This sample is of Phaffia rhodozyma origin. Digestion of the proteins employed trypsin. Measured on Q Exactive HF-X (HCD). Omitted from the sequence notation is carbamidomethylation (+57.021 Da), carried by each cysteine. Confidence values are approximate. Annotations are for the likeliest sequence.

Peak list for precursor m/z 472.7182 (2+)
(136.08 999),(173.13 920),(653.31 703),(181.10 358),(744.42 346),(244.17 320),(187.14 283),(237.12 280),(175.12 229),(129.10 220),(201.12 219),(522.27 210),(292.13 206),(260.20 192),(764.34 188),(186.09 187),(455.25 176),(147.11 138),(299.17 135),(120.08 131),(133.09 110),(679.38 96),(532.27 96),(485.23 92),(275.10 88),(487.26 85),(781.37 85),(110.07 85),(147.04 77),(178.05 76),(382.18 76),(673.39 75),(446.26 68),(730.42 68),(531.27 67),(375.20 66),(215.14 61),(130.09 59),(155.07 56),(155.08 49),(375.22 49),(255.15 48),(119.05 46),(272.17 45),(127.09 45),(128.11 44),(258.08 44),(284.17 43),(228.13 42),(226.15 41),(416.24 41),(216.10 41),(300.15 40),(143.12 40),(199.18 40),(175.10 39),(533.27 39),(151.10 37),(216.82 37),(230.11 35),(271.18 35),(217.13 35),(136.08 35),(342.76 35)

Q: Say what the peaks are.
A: 175.12 (y1 +R), 375.20 (y3 +AE), 522.27 (y4 +F), 653.31 (y5 +M), 781.37 (y6 +Q), 292.13 (b2 +YQ), 764.34 (y6-NH3), 382.18 (y6-H2O²⁺), 275.10 (b2-NH3), 120.08 (Imm-F), 136.08 (Imm-Y)

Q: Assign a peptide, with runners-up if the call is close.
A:
#1 YQMFAER (firm)
Likely interfering peptide: TVANIADIK, charge 2, m/z 472.77; its peaks: 147.11 (y1), 201.12 (b2), 260.20 (y2), 375.22 (y3), 446.26 (y4), 673.39 (y6), 744.42 (y7)